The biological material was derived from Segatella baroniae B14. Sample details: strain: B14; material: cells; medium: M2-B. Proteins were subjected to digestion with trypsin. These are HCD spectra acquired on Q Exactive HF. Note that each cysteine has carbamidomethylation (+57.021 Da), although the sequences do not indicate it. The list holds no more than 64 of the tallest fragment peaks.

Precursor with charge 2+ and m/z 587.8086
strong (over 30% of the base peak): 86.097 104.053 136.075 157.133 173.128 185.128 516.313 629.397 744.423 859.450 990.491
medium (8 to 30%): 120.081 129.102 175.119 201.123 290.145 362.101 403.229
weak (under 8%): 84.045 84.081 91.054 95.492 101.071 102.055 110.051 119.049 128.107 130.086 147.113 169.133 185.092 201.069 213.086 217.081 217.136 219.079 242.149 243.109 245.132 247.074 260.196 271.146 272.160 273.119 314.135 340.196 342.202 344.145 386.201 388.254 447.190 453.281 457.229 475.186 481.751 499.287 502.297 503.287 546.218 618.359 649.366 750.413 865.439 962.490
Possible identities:
* ALMDDILLDR: high
Modified residues: none
Molecular formula: C50H87N13O17S
Calculated mass: 1173.6064 Da
Mass error: -3.2 ppm
Intensity explained: 70%
Backbone bonds with an ion: 8 of 9
Neutral mass: 1173.603 Da
Peptide ends: one end was not made by the enzyme
Stretches of unproven order: A1-L2
Marked peaks: 175.119 y1; 290.145 y2; 403.229 y3; 516.313 y4; 629.397 y5; 744.423 y6; 859.450 y7; 990.491 y8; 185.128 b2; 546.218 b5; 273.119 y2-17; 386.201 y3-17; 499.287 y4-17; 157.133 a2; 217.136 int(LM-28); 219.079 int(MD-28); 245.132 int(LM); 247.074 int(MD); 342.202 int(DIL); 344.145 int(DDI); 362.101 int(MDD); 457.229 int(DDIL); 475.186 int(LMDD); 86.097 Imm-L/I; 104.053 Imm-M